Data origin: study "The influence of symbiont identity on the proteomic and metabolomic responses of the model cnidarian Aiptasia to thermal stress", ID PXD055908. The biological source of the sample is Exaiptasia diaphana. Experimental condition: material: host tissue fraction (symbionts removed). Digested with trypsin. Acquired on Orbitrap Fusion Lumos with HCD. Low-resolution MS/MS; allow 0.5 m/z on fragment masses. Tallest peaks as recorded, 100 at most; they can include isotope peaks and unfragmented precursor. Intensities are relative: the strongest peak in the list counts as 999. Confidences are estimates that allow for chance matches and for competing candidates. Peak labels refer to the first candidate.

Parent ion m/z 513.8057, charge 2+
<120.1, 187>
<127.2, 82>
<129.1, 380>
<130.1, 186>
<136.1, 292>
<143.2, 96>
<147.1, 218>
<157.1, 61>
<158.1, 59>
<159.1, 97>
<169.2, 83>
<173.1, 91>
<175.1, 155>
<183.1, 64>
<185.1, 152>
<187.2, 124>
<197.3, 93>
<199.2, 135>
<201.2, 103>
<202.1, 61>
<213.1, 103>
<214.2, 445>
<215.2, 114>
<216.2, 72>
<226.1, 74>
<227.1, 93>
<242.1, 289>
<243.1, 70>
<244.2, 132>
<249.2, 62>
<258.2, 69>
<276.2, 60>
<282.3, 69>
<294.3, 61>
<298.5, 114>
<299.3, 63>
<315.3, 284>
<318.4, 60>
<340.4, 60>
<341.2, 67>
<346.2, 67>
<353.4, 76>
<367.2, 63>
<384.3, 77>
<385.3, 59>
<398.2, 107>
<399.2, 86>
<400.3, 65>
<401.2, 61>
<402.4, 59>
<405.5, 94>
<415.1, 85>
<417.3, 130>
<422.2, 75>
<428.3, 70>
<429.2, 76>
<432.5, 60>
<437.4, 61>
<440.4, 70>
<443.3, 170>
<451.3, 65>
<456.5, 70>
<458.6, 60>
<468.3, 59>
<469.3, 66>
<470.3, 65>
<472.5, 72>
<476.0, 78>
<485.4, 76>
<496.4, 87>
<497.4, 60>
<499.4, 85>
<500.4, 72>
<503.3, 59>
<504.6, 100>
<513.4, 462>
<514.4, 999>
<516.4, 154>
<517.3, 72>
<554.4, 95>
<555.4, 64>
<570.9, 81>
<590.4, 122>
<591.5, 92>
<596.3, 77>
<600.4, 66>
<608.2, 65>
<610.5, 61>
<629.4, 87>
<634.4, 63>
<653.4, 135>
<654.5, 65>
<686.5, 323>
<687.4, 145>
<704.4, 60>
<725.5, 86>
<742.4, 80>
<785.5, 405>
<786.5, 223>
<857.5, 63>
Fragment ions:
  175.1 y1
  346.2 y4
  417.3 y5
  516.4 y6
  629.4 y7
  315.3 y7++
  686.5 y8
  785.5 y9
  129.1 b1
  242.1 b2
  341.2 b3
  398.2 b4
  610.5 b6
  157.1 y1-H2O
  214.2 a2
  517.3 y6 isotope
  687.4 y8 isotope
  786.5 y9 isotope
Ranked matches:
  (cam)-ALVGIVAGGGR	0.90
PTMs: carbamidomethylation on the N-terminus; Elemental formula: C44H79N15O13; Intensity explained: 29%; Backbone bonds with an ion: 8 of 10; Protein match: Large ribosomal subunit protein uL2 (A0A913X1K5); Protein positions: 164-174; Species: Exaiptasia diaphana; Residues the ladder does not order: none